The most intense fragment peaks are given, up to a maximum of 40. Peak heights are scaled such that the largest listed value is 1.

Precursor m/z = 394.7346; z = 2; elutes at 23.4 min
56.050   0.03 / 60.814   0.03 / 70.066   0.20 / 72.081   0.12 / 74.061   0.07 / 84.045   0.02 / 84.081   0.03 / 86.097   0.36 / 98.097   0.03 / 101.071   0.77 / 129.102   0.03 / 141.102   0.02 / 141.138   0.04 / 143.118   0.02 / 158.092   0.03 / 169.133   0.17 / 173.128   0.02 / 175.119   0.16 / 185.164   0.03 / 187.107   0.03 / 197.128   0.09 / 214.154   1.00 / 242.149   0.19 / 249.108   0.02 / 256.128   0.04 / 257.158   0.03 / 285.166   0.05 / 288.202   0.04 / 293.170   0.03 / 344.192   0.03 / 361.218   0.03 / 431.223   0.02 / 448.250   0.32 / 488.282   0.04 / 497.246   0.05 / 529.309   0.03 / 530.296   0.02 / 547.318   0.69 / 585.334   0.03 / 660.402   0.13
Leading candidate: [Carbamidomethyl]-ALVSSVR, probability 85%
Formula: C33H61N11O11 | Theoretical neutral mass: 787.4552 Da | Intensity explained: 78%
Assignments:
a2: 214.154
a1: 101.071
y5: 547.318
immonium L/I: 86.097
y4: 448.250
b2: 242.149
y1: 175.119
y6: 660.402
immonium V: 72.081
y3: 361.218
y2-NH3: 257.158
y5-H2O: 529.309
y1-NH3: 158.092
VS internal: 187.107
y3-NH3: 344.192
y4-NH3: 431.223
y5-NH3: 530.296

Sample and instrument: Sample conditions: material: liver. Protease: trypsin. Fragmented by HCD.